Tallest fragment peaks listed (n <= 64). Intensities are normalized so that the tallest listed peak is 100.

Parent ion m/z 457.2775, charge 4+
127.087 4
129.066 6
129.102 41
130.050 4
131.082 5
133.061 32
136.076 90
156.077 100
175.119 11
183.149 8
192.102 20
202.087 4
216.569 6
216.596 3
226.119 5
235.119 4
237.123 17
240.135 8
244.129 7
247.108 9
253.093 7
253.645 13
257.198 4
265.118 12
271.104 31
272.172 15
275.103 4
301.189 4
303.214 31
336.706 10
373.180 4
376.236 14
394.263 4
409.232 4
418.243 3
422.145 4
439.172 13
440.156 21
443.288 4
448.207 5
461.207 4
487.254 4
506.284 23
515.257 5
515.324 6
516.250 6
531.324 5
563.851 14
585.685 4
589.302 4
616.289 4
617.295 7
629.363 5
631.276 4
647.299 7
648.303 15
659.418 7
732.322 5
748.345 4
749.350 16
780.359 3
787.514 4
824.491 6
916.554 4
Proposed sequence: ASEKKGVPLEKKLDKR (confidence 90%)
Elemental formula: C80H144N24O24 | Error: +1.3 ppm | Share of listed intensity explained: 15% | Backbone bonds with an ion: 10 of 15 | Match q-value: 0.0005 | Source protein: Uncharacterized protein (HERILL_LOCUS8358, A0A7R8URQ8) | Position in protein: 17-32 | Residues the ladder does not order: S2-V7
Fragment annotation:
y1 175.12
y2 303.21
y3 418.24
y4 531.32
y5 659.42
y6 787.51
y6^2 394.26
y7 916.55
y8^2 515.32
y9^2 563.85
y9^3 376.24
y15^3 585.69
a2 131.08

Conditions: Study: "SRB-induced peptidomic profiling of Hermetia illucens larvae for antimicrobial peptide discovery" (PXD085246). The sample was taken from Hermetia illucens. Protease: none. The instrument was Q Exactive HF-X, and the fragmentation method was HCD.